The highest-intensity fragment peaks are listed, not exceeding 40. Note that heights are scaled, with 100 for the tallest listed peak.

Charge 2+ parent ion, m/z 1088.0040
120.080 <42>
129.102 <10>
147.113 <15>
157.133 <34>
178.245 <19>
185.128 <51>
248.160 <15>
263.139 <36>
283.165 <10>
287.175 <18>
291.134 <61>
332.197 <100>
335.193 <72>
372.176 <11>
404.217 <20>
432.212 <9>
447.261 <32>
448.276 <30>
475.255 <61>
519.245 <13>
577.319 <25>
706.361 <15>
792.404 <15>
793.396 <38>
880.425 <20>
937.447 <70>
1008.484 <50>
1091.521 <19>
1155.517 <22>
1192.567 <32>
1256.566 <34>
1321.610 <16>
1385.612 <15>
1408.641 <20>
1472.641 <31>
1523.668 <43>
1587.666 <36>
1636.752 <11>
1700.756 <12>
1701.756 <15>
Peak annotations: {"Imm-F": 120.080, "y1-18": 129.102, "y1": 147.113, "a2": 157.133, "b2": 185.128, "y2": 248.160, "int FE[Methyl]-28": 263.139, "int FE[Methyl]": 291.134, "b3": 332.197, "y3": 335.193, "int E[Methyl]ID": 372.176, "int IFE[Methyl]": 404.217, "a4": 447.261, "y4": 448.276, "b4": 475.255, "int FE[Methyl]ID": 519.245, "y5": 577.319, "y6": 706.361, "y7": 793.396, "y8": 880.425, "y9": 937.447, "y10": 1008.484, "y11-64": 1091.521, "y11": 1155.517, "y12-64": 1192.567, "y12": 1256.566, "y13-64": 1321.610, "y13": 1385.612, "y14-64": 1408.641, "y14": 1472.641, "y15-64": 1523.668, "y15": 1587.666, "y16-64": 1636.752, "y16": 1700.756, "y16 isotope": 1701.756}
First choice: AIFE[Methyl]IDSETM[Oxidation]AGSSEEISTK
ID confidence: 0.90
Not ruled out: none
Molecular formula: C91H147N21O38S
Calculated monoisotopic mass: 2173.9937 Da
Precursor mass error: -0.1 ppm
Share of listed intensity explained: 94%
Backbone bonds with an ion: 18 of 19
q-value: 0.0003
Residues whose order the peaks leave open: A1-I2

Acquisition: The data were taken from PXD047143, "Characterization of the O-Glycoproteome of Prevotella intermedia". Organism of origin: Prevotella intermedia ATCC 25611 = DSM 20706. Sample details: strain: ATCC 25611. The sample was digested using trypsin. The data come from Orbitrap Fusion Lumos.